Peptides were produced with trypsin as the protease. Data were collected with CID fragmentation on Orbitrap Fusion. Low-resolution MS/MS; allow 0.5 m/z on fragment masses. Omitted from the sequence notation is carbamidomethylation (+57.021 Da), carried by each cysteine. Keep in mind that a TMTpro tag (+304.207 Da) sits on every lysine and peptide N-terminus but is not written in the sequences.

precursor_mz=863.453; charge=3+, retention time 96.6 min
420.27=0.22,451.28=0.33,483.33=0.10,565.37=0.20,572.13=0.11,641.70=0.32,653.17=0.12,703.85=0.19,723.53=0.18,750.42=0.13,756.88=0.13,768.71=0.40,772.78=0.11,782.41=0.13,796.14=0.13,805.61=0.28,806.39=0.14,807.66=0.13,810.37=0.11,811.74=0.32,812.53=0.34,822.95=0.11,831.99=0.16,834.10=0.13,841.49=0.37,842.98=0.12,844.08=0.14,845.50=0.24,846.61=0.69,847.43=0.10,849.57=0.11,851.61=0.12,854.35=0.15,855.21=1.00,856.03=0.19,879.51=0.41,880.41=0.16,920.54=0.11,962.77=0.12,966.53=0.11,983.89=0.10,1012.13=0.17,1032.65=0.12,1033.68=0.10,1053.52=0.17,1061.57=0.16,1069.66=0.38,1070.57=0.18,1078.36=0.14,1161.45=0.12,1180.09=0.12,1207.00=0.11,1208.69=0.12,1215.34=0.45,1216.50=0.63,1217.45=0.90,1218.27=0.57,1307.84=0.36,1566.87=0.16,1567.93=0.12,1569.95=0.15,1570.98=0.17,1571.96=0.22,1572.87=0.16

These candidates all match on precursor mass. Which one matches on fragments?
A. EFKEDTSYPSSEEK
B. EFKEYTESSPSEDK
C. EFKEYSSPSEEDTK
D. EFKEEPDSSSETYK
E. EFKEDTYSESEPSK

Result: B, EFKEYTESSPSEDK.

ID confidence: high, 99%
Fragment matches: 451.28 is y(1) +K; 782.41 is y(4) +SED; 879.51 is y(5) +P; 966.53 is y(6) +S; 1053.52 is y(7) +S; 1078.36 is y(13)++; 572.13 is b(4)++; 703.85 is b(6)++ +YT; 768.71 is b(7)++ +E; 811.74 is b(8)++ +S; 855.21 is b(9)++ +S; 1012.13 is b(12)++ +PSE; 1069.66 is b(13)++ +D; 846.61 is b(9)-H2O++; 880.41 is y(5) iso1